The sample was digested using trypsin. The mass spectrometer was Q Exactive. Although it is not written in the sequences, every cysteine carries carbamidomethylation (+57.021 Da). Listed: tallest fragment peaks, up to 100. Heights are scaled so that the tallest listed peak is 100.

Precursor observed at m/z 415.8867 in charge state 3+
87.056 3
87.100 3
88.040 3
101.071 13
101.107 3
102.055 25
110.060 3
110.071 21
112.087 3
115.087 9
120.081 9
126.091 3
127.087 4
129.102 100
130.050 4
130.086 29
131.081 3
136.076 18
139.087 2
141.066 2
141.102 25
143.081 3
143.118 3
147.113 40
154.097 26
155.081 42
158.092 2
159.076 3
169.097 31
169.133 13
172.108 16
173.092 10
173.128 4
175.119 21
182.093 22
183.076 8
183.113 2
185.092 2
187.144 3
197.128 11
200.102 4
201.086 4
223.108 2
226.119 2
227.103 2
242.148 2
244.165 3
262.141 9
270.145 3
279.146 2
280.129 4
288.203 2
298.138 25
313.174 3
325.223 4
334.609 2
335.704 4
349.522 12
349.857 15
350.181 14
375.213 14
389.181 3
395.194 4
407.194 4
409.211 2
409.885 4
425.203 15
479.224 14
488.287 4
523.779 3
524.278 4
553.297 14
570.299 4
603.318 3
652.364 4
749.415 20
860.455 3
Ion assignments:
88.040,immonium D
101.071,a1
101.107,immonium K
102.055,immonium E
129.102,y1-H2O
130.086,y1-NH3
136.076,immonium Y
147.113,y1
172.108,a2
182.093,b2-H2O
183.076,b2-NH3
200.102,b2
262.141,y2
279.146,b3-H2O
280.129,b3-NH3
298.138,PAE internal
325.223,PVK internal
349.522,y9+++
349.857,y9+++ M+1
350.181,b4-H2O
375.213,y6++
395.194,PAEP internal
407.194,y3-H2O
409.885,precursor-H2O+++
425.203,y3
479.224,b5-H2O
488.287,PVKY internal
523.779,y9++
524.278,y9++ M+1
553.297,y4
652.364,y5
749.415,y6
860.455,y7-H2O
Peptide: QAPAEPVKYDK - very strong, 99%
Mods: none
Explained intensity: 60%
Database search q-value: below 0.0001
Measured neutral mass: 1244.638 Da